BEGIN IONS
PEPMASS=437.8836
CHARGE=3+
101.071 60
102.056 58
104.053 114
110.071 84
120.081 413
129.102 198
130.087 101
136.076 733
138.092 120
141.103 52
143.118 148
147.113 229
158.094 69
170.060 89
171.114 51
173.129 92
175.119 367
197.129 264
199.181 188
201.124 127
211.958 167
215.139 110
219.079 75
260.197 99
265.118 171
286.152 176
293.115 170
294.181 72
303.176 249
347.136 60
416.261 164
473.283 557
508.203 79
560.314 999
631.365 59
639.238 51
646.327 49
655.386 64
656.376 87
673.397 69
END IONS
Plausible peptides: {"YEMSGALSGLQR": 0.99}
Mods: none
Precursor error: +0.1 ppm
Backbone bonds with an ion: 7 of 11
Taxon: Bacillus subtilis
Neutral mass: 1310.629 Da
Annotated peaks: 101.071 is Q immonium | 102.056 is E immonium | 104.053 is M immonium | 136.076 is Y immonium | 143.118 is int. GL-CO | 158.094 is y1-NH3 | 171.114 is int. GL | 173.129 is int. LS-CO | 175.119 is y1 | 201.124 is int. LS | 219.079 is int. MS | 265.118 is a2 | 286.152 is y2-NH3 | 293.115 is b2 | 303.176 is y2 | 347.136 is int. MSGA | 416.261 is y3 | 473.283 is y4 | 560.314 is y5 | 639.238 is b6 | 655.386 is y6-H2O | 656.376 is y6-NH3 | 673.397 is y6

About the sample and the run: The sample analysed here came from Bacillus subtilis subsp. subtilis str. 168. Recorded for this sample: strain: 168. The proteins underwent trypsin digestion. MS used: Q Exactive.